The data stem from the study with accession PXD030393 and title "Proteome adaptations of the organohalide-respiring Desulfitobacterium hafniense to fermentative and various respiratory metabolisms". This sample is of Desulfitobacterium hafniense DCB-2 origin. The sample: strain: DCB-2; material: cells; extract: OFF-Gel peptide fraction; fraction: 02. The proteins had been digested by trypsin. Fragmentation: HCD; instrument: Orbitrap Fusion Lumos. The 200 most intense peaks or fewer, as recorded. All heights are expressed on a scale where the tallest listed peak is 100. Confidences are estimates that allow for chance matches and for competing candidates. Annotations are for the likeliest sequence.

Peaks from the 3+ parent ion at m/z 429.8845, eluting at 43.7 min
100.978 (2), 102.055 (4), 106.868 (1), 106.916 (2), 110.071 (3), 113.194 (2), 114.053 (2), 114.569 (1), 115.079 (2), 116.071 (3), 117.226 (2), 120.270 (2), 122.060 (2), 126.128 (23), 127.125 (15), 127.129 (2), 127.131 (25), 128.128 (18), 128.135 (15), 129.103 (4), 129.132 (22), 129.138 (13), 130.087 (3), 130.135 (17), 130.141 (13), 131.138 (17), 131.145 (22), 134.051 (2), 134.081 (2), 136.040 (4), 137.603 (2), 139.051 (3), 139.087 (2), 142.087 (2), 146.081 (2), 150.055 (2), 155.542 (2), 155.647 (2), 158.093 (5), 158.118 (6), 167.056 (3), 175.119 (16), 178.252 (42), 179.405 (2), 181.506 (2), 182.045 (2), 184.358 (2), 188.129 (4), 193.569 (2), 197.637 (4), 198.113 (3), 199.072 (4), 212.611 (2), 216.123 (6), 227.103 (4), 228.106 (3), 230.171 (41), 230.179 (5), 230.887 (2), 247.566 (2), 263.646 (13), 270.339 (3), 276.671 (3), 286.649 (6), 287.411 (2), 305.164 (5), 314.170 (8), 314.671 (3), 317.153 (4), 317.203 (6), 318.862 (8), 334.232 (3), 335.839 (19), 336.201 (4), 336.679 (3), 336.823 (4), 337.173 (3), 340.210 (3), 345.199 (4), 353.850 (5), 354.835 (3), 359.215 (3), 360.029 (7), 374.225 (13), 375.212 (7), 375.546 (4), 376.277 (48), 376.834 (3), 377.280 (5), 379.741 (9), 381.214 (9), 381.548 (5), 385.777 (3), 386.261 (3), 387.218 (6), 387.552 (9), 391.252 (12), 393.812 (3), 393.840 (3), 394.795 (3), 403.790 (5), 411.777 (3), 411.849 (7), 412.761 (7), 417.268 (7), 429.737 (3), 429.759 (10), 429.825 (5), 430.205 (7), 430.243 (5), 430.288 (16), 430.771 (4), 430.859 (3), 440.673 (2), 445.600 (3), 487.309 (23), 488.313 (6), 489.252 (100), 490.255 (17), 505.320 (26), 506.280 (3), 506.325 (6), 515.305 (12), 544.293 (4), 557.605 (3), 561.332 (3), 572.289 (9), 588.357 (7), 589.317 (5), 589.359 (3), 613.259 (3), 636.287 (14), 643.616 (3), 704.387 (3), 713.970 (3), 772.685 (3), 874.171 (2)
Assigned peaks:
* 376.277 = y(1)
* 505.320 = y(2)
* 317.203 = b(1)
* 374.225 = b(2)
* 489.252 = b(3)
* 636.287 = b(4)
* 487.309 = y(2)-H2O
* 588.357 = y(3)-CH4SO
* 572.289 = b(4)-CH4SO
* 102.055 = imm. E
* 230.171 = tag ion
* 126.128 = tag reporter
* 127.125 = tag reporter
* 127.129 = tag reporter
* 127.131 = tag reporter
* 128.128 = tag reporter
* 128.135 = tag reporter
* 129.132 = tag reporter
* 129.138 = tag reporter
* 130.135 = tag reporter
* 130.141 = tag reporter
* 131.138 = tag reporter
* 131.145 = tag reporter
* 377.280 = y(1) isotope
* 488.313 = y(2)-H2O isotope
* 490.255 = b(3) isotope
* 506.325 = y(2) isotope
* 589.359 = y(3)-CH4SO isotope
Interpretation: (+229.16)-SGDM(+15.99)M(+15.99)EK(+229.16), probability 99%
Mods: a TMT 6/10/11-plex tag on the N-terminus, oxidation on M4, oxidation on M5 and a TMT 6/10/11-plex tag on K7; Mass error: +5.0 ppm; Explained intensity: 51%; Backbone bonds with an ion: 6 of 6; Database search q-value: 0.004; From protein: Prokaryotic membrane lipoprotein lipid attachment site profile (Dhaf_4593, B8FWU6); Residues: 106-112; Observed mass: 1286.632 Da